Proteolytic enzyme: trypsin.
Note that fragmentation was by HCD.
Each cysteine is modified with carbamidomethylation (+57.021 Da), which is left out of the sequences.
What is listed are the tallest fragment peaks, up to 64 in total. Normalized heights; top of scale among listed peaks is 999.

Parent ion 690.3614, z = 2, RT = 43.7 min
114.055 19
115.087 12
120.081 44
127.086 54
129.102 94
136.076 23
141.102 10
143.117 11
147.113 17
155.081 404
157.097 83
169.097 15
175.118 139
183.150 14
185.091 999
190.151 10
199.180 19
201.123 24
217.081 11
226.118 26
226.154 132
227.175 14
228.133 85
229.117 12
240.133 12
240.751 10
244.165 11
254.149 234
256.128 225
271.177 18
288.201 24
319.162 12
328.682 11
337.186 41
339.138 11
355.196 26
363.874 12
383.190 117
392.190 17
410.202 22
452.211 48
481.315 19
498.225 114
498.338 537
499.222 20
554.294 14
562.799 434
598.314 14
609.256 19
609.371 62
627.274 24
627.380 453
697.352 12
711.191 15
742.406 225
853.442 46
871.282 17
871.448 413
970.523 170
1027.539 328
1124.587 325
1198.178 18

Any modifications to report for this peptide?
Yes, namely acetylation on the N-terminus.

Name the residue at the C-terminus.
R = arginine.

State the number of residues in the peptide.
13 amino acid residues.

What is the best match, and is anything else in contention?
[+42.0106]-AAAPGVEDEPLLR
Conf.: 0.99

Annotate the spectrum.
175.118 is y1 +R, 288.201 is y2 +L, 498.338 is y4 +PL, 627.380 is y5 +E, 742.406 is y6 +D, 871.448 is y7 +E, 970.523 is y8 +V, 1027.539 is y9 +G, 1124.587 is y10 +P, 562.799 is y10++, 598.314 is y11++ +A, 114.055 is b1 +[+42.0106]-A, 185.091 is b2 +A, 256.128 is b3 +A, 410.202 is b5 +PG, 271.177 is y2-NH3, 481.315 is y4-NH3, 609.371 is y5-H2O, 853.442 is y7-H2O, 392.190 is b5-H2O, 157.097 is a2, 228.133 is a3, 127.086 is internal PG-CO, 141.102 is internal AP-CO, 155.081 is internal PG, 169.097 is internal AP, 199.180 is internal LL-CO, 201.123 is internal VE-CO, 226.118 is internal APG, 227.175 is internal LL, 229.117 is internal VE, 240.133 is internal AAP, 254.149 is internal PGV, 383.190 is internal PGVE

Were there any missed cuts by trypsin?
Count: 0.

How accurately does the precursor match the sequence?
The calculated value is m/z 690.3619, and the resulting error is -0.7 ppm.

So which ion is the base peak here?
The peak at m/z 185.091 is assigned to b2, which represents the first 2 residues (AA), charge 1+.